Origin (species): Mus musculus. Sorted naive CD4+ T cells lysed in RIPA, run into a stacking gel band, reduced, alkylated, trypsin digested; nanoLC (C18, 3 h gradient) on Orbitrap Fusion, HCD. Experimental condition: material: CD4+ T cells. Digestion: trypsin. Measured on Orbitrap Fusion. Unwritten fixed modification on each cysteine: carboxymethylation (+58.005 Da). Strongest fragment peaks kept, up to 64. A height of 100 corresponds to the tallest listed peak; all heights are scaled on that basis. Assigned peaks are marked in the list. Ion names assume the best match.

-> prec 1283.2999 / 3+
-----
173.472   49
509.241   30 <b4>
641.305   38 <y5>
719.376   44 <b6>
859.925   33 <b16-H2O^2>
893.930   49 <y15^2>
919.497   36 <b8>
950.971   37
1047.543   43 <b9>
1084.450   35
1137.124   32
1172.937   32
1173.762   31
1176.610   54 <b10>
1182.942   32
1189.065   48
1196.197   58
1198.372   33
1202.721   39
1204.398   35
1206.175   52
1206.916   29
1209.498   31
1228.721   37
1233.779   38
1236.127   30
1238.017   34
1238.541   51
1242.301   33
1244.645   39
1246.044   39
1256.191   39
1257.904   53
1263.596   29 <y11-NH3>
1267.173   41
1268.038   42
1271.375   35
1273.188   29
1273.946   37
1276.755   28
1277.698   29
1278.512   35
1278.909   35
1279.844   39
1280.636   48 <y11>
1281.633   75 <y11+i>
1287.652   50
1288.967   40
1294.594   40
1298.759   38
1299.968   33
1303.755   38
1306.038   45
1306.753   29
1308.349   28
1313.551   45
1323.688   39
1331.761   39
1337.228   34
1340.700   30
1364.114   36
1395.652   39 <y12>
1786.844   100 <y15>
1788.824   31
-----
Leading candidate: HLEEPLSLQELDTSSGVLLPFFDPDTNIVYLCGK
ID confidence: fairly confident, 90%
Molecular formula: C174H267N39O57S | Matched intensity: 24% | Backbone bonds with an ion: 9 of 33 | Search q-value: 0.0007 | Protein: Coronin-1A (Coro1a, O89053) | Position in protein: 254-287 | Neutral mass: 3846.878 Da | Order taken from the database: H1-E4, P5-L6, S7-L8, L11-L19, P20-F22, P24-V29, Y30-K34